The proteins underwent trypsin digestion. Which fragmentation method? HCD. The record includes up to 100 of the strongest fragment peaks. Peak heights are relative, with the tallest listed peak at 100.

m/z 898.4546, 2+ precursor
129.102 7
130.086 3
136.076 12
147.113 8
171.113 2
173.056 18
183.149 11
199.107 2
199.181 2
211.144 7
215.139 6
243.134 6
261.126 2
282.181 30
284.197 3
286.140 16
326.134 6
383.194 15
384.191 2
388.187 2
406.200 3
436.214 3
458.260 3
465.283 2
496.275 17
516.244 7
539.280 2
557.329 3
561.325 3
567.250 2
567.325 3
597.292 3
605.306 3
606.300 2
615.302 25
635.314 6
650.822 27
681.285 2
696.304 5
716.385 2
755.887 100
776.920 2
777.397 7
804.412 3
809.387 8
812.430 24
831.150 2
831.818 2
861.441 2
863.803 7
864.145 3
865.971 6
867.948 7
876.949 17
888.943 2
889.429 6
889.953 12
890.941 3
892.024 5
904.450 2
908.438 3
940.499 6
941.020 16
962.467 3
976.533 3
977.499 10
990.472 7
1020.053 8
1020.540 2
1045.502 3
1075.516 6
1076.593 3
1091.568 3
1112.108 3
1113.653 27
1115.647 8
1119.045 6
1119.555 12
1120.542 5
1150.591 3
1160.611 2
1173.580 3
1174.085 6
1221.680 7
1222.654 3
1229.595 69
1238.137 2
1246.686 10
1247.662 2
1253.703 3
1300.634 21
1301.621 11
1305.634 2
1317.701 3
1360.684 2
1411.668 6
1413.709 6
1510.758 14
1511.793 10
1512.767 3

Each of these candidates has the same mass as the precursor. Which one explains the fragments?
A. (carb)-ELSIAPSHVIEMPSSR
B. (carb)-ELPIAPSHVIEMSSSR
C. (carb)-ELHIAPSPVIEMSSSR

Option: B; peptide: (carb)-ELPIAPSHVIEMSSSR. Matches (b and y ions) = 6 for A, 20 for B and 11 for C.

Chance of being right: 99%
Peak identities: b1 173.056; internal LP-CO 183.149; internal LP 211.144; internal IE-CO 215.139; internal IE 243.134; internal PIA 282.181; b2 286.140; b3 383.194; y4 436.214; b4 496.275; y5 567.250; b5 567.325; y11-H2O(2+) 606.300; y11(2+) 615.302; y12(2+) 650.822; y6 696.304; y14(2+) 755.887; y7 809.387; y15(2+) 812.430; parent-NH3(2+) 889.953; y8 908.438; y9 1045.502; y11 1229.595; y12 1300.634; b12 1360.684; y13 1413.709; y14 1510.758